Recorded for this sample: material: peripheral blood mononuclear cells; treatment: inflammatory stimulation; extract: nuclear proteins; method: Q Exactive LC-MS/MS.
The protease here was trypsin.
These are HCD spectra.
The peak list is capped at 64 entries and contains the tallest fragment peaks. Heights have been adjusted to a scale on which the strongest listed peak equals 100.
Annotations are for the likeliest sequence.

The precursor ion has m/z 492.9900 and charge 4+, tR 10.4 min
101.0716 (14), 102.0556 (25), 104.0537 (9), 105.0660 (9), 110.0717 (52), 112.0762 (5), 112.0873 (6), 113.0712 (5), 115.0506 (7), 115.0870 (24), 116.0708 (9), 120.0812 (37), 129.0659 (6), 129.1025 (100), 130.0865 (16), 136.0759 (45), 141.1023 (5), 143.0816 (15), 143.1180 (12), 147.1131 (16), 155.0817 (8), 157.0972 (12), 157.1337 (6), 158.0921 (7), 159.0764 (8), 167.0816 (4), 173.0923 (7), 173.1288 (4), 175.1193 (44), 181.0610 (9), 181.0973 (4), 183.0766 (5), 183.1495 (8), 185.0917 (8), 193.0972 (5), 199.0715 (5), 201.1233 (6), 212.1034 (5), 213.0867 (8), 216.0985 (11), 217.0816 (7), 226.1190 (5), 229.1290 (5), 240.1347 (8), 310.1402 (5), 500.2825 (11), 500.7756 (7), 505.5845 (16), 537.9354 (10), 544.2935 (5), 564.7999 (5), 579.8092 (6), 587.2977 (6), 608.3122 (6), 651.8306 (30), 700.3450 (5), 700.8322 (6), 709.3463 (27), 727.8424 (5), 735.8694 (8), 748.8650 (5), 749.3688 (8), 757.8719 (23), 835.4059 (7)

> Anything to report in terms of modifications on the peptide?
Yes - deamidation on N7.

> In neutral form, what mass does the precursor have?
1967.931 Da; that is (m/z − 1.00728) times 4.

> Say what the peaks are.
y1 +R 175.1193, y4 +PWE 587.2977, y8^2 500.2825, y9^2 +E 564.7999, y10^2 +S 608.3122, y11^2 +S 651.8306, y12^2 +N[Deamidated] 709.3463, y13^2 +P 757.8719, y13^3 505.5845, y14^3 +P 537.9354, b2 +AA 143.0816, y1-NH3 158.0921, y12-H2O^2 700.3450, y12-NH3^2 700.8322, y13-H2O^2 748.8650, b3-H2O 212.1034, a2 115.0870, internal PPN[Deamidated] 310.1402, immonium Q 101.0716, immonium E 102.0556, immonium R-NH3 112.0873, y13-H2O^2 isotope 749.3688

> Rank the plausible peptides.
AASQPPN[Deamidated]SSEAGRKPWER
Confidence: probable